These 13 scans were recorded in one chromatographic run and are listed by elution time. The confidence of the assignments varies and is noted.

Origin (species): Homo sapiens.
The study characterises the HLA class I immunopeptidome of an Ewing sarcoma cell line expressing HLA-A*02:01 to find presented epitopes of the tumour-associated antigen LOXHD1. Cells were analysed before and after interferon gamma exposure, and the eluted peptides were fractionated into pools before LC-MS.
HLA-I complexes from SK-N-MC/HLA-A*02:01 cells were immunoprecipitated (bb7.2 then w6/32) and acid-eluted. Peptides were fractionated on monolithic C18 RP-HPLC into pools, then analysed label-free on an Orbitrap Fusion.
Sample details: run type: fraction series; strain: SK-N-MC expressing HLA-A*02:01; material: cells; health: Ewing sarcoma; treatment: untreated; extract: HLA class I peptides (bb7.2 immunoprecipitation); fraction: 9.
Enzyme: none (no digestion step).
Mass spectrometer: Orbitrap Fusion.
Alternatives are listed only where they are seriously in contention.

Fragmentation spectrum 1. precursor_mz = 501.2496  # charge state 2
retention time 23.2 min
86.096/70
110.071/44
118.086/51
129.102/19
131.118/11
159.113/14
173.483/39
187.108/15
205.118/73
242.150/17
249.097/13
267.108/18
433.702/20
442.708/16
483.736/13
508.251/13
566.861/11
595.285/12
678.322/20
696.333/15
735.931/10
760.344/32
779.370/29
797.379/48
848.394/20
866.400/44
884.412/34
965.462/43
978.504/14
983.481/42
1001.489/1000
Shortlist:
1) LQEHSTTSV: 0.99
Chemical formula: C41H68N12O17 | Share of listed intensity explained: 85%
Fragment ions: L/I immonium 86.096 | H immonium 110.071 | y1 118.086 | y2-H2O 187.108 | y2 205.118 | b2 242.150 | b8-H2O 2+ 433.702 | b8 2+ 442.708 | b4 508.251 | b5 595.285 | b6-H2O 678.322 | b6 696.333 | y7 760.344 | b7-H2O 779.370 | b7 797.379 | b8-H2O 866.400 | b8 884.412 | parent 1001.489

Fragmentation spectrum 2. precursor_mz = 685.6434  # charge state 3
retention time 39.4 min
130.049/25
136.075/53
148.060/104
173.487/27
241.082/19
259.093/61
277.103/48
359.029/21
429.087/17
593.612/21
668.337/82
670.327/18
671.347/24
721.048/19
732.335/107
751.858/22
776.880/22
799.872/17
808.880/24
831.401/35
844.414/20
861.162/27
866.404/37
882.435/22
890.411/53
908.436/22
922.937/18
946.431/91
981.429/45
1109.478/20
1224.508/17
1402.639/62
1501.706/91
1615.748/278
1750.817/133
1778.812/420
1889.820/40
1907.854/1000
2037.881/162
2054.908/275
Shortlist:
1) M(ox)IREADVDQDGRVNYEE: 0.99
Chemical formula: C83H131N25O34S | Share of listed intensity explained: 84%
Fragment ions: y1-H2O 130.049 | Y immonium 136.075 | y1 148.060 | y2-H2O 259.093 | y2 277.103 | b6-CH4SO 668.337 | b6 732.335 | b14-NH3 2+ 799.872 | b7 831.401 | y7 866.404 | b8-CH4SO 882.435 | b8 946.431 | y8 981.429 | y9 1109.478 | y10 1224.508 | b12 1402.639 | b13 1501.706 | b14 1615.748 | a15 1750.817 | b15 1778.812 | b16 1907.854 | parent 2054.908

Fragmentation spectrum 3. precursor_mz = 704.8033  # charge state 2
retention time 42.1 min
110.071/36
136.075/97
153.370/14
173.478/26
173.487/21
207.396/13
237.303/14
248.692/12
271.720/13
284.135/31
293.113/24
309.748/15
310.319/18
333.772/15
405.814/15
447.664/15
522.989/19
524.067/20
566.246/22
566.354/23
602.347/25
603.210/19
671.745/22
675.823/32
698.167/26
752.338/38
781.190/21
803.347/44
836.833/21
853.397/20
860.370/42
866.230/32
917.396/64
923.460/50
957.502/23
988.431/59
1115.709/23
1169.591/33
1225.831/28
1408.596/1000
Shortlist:
1) GAYEAGGPGAFM(ox)HGA: 0.90
Chemical formula: C61H85N17O20S | Share of listed intensity explained: 67%
Fragment ions: H immonium 110.071 | Y immonium 136.075 | y3 284.135 | y8 803.347 | y10-CH4SO 853.397 | y9 860.370 | y10 917.396 | y11 988.431 | parent 1408.596

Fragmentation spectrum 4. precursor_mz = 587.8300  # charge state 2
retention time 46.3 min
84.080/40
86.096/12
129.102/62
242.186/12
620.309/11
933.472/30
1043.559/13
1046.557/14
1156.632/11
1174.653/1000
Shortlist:
1) KLAELKQECL: 0.90
Chemical formula: C51H91N13O16S | Share of listed intensity explained: 94%
Fragment ions: K-NH3 immonium 84.080 | L/I immonium 86.096 | b2 242.186 | y5 620.309 | y8 933.472 | b9 1043.559 | y9 1046.557 | parent 1174.653

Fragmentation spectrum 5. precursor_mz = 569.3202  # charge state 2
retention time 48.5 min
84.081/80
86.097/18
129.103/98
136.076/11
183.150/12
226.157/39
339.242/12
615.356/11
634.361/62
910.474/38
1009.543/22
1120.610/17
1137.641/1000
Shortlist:
1) KVFEPKLNY: 0.90
Chemical formula: C55H84N12O14 | Share of listed intensity explained: 16%
Fragment ions: K-NH3 immonium 84.081 | L/I immonium 86.097 | Y immonium 136.076 | y5 634.361 | y7 910.474 | y8 1009.543

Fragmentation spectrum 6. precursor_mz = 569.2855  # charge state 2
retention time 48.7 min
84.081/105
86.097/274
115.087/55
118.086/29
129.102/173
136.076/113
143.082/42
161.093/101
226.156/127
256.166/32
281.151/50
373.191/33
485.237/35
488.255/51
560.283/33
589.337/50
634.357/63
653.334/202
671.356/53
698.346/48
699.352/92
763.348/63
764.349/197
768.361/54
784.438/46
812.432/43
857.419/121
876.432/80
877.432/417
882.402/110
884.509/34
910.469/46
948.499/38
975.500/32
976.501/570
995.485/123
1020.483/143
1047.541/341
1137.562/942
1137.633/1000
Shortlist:
1) AALNDPKM(ox)YV: 0.99
Chemical formula: C50H80N12O16S | Share of listed intensity explained: 41%
Fragment ions: K-NH3 immonium 84.081 | L/I immonium 86.097 | a2 115.087 | y1 118.086 | Y immonium 136.076 | b2 143.082 | b3 256.166 | y2 281.151 | internal-PKM(ox) 373.191 | b5 485.237 | parent-H2O 2+ 560.283 | y5-CH4SO 589.337 | y5 653.334 | y6 768.361 | b8 857.419 | y7 882.402 | y8 995.485 | b9 1020.483 | parent 1137.562

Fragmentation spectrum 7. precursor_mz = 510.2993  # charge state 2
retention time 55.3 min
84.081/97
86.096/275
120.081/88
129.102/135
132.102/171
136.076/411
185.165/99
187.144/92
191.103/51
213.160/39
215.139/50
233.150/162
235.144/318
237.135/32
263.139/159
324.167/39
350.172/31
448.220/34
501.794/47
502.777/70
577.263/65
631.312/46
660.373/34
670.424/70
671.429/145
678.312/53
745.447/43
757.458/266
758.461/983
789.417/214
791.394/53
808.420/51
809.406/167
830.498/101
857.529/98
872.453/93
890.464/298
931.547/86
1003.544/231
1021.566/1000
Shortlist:
1) YVSPRILTA: 0.60
Fragment ions: L/I immonium 86.096 | Y immonium 136.076 | y2 191.103 | a2 235.144 | b2 263.139 | b3 350.172 | y6 670.424 | y7 757.458

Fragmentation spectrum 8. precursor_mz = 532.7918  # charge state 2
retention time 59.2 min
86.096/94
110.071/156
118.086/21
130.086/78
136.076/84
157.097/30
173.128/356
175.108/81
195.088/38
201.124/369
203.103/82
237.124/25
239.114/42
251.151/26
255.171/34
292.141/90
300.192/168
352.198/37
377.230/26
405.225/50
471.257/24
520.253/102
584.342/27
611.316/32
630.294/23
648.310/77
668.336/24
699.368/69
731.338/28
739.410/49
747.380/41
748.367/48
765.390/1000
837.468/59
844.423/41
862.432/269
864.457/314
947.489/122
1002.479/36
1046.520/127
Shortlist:
1) SLVPGHLDQV: 0.99
Chemical formula: C47H77N13O15 | Share of listed intensity explained: 71%
Fragment ions: L/I immonium 86.096 | H immonium 110.071 | y1 118.086 | a2 173.128 | internal-GH 195.088 | b2 201.124 | internal-HL 251.151 | internal-PGH 292.141 | b3 300.192 | internal-PGHL 405.225 | internal-PGHLD 520.253 | y5 611.316 | internal-PGHLDQ 648.310 | y6 668.336 | y7-H2O 747.380 | y7-NH3 748.367 | y7 765.390 | y8 864.457 | b9 947.489
Probable co-eluting peptide: TTYDLTHTL, charge 2, m/z 532.77; its peaks: b2 203.103 | y4 471.257 | y5 584.342 | y6 699.368 | y7 862.432

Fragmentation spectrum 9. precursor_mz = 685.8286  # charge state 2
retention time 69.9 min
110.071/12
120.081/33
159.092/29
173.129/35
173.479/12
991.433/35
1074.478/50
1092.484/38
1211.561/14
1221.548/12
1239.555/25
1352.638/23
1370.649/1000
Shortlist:
1) SLWNHHTDTFL: 0.90
Chemical formula: C63H87N17O18 | Share of listed intensity explained: 97%
Fragment ions: H immonium 110.071 | F immonium 120.081 | W immonium 159.092 | a2 173.129 | b8 991.433 | b9-H2O 1074.478 | b9 1092.484 | a10 1211.561 | b10-H2O 1221.548 | b10 1239.555 | parent 1370.649

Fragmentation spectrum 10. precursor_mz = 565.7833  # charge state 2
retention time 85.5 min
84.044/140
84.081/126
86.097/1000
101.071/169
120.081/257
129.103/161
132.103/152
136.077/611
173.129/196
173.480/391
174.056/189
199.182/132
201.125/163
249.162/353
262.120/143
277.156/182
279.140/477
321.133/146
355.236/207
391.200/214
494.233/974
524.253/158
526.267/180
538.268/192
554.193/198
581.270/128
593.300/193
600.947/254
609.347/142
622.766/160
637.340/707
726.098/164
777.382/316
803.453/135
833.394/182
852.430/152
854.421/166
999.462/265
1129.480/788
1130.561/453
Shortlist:
1) YLNFVSQM(ox)I: 0.99
Chemical formula: C52H79N11O15S | Share of listed intensity explained: 61%
Fragment ions: Q-NH3 immonium 84.044 | L/I immonium 86.097 | Q immonium 101.071 | F immonium 120.081 | y1 132.103 | Y immonium 136.077 | a2 249.162 | internal-NF 262.120 | b2 277.156 | y2 279.140 | b3 391.200 | y4 494.233 | b4 538.268 | y5 593.300 | a5 609.347 | b5 637.340 | b7 852.430 | y7 854.421 | b8 999.462 | parent 1130.561

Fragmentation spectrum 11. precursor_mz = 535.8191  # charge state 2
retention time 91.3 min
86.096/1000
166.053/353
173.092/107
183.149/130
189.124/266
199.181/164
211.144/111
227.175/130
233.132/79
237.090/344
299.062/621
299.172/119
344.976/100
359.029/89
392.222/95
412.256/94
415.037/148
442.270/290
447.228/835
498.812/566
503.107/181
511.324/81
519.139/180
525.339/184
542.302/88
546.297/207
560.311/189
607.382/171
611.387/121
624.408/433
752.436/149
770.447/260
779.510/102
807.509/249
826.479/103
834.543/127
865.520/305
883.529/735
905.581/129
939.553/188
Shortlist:
1) LLANIVPIAM(ox): 0.99
Chemical formula: C49H87N11O13S | Share of listed intensity explained: 47%
Fragment ions: L/I immonium 86.096 | y1 166.053 | y2-CH4SO 173.092 | internal-PI-CO 183.149 | a2 199.181 | internal-PI 211.144 | b2 227.175 | y2 237.090 | internal-LAN 299.172 | b4 412.256 | y4 447.228 | b5 525.339 | y5 546.297 | b6-NH3 607.382 | b6 624.408 | b8 834.543 | b9 905.581

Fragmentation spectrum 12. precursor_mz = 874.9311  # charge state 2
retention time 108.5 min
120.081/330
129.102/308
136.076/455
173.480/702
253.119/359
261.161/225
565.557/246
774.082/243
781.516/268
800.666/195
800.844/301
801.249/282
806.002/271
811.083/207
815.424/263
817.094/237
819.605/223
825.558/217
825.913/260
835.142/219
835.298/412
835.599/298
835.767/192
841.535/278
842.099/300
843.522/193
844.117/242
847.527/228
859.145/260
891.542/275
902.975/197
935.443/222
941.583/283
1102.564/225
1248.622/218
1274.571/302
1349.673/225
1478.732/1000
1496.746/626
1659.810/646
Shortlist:
1) FILTPNEFSAQTFYA: 0.99
Chemical formula: C84H117N17O24 | Share of listed intensity explained: 39%
Fragment ions: F immonium 120.081 | Y immonium 136.076 | y2 253.119 | b2 261.161 | b7 815.424 | b10-H2O 1102.564 | b11 1248.622 | y11 1274.571 | b12 1349.673 | b13-H2O 1478.732 | b13 1496.746 | b14 1659.810

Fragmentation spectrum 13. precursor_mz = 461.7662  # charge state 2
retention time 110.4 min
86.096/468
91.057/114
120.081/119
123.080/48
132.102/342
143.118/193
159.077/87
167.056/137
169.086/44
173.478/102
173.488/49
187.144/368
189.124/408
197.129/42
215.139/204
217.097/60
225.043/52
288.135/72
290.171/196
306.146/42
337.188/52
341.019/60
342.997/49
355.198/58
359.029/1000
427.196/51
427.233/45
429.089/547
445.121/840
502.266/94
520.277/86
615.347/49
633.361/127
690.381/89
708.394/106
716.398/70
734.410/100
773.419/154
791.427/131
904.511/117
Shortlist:
1) TLFSALTGL: 0.99
Chemical formula: C43H71N9O13 | Share of listed intensity explained: 48%
Fragment ions: L/I immonium 86.096 | F immonium 120.081 | y1 132.102 | internal-SA 159.077 | a2 187.144 | y2 189.124 | b2-H2O 197.129 | b2 215.139 | internal-FSA-H2O 288.135 | y3 290.171 | internal-FSA 306.146 | b5-H2O 502.266 | b5 520.277 | b6-H2O 615.347 | b6 633.361 | y7-H2O 690.381 | y7 708.394 | b7-H2O 716.398 | b7 734.410 | b8-H2O 773.419 | b8 791.427